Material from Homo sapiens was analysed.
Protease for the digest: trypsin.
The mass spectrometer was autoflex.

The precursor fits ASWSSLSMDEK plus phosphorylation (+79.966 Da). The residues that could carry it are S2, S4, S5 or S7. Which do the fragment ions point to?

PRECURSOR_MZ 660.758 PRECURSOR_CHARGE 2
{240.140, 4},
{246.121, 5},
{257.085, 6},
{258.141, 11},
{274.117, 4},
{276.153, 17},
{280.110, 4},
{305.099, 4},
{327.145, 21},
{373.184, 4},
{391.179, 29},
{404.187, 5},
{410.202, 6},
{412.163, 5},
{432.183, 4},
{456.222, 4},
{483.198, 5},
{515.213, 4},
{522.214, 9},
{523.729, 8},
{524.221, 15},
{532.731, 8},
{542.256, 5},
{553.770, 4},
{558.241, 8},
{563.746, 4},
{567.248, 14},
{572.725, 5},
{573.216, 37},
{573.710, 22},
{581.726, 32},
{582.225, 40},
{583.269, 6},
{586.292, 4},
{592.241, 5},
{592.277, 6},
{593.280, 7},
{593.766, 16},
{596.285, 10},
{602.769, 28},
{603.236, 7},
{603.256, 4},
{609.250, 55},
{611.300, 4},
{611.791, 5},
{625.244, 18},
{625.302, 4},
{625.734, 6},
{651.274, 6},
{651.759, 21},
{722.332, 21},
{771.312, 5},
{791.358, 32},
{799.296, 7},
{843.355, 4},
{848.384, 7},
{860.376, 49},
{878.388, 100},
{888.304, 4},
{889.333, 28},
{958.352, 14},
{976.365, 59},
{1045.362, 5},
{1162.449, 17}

Modification at S5 explains b(4)+ at 432.183 and y(7)+ at 889.333; modification at S4 does not. The fragment evidence, y(5)+ at 609.250 and y(6)+ at 722.332, agrees with S5 but not with S7. y(9)++ at 581.726, y(7)+ at 889.333 and y(8)+ at 976.365 will fit S5 but will not fit S2. The modified site is S5, giving ASWSS(+79.97)LSMDEK.

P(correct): 0.99
Peak annotations: 246.121 [int SW-CO], 258.141 [y(2)-H2O+], 274.117 [int SW], 276.153 [y(2)+], 327.145 [b(3)-H2O+], 391.179 [y(3)+], 404.187 [a(4)+], 432.183 [b(4)+], 522.214 [y(4)+], 532.731 [y(9)-H3PO4++], 572.725 [y(9)-H2O++], 573.216 [y(9)-NH3++], 581.726 [y(9)++], 582.225 [y(9)++ isotope], 609.250 [y(5)+], 625.244 [y(10)++], 651.759 [precursor-H2O++], 722.332 [y(6)+], 791.358 [y(7)-H3PO4+], 799.296 [b(7)+], 878.388 [y(8)-H3PO4+], 889.333 [y(7)+], 958.352 [y(8)-H2O+], 976.365 [y(8)+], 1045.362 [b(9)+], 1162.449 [y(9)+]